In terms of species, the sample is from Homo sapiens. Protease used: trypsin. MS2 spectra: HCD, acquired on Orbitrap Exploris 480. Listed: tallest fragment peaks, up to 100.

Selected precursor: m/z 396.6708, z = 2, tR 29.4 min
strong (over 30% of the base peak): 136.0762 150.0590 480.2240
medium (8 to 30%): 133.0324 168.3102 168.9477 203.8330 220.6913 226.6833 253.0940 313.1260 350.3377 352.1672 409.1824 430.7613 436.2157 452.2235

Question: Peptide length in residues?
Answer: 7 residues long.

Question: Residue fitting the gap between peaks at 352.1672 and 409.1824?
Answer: The spacing of 57.0152 matches glycine (G), whose residue mass is 57.0215.

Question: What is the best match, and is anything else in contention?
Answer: HDVGAYM - very strong

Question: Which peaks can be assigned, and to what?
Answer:
ion	m/z
Y immonium	136.0762
y1	150.0590
b2	253.0940
y2	313.1260
b3	352.1672
b4	409.1824
b5	480.2240

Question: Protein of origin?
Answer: DNA-dependent protein kinase catalytic subunit (PRKDC, P78527), residues 3850 to 3856.

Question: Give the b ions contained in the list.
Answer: b2, b3, b4 and b5.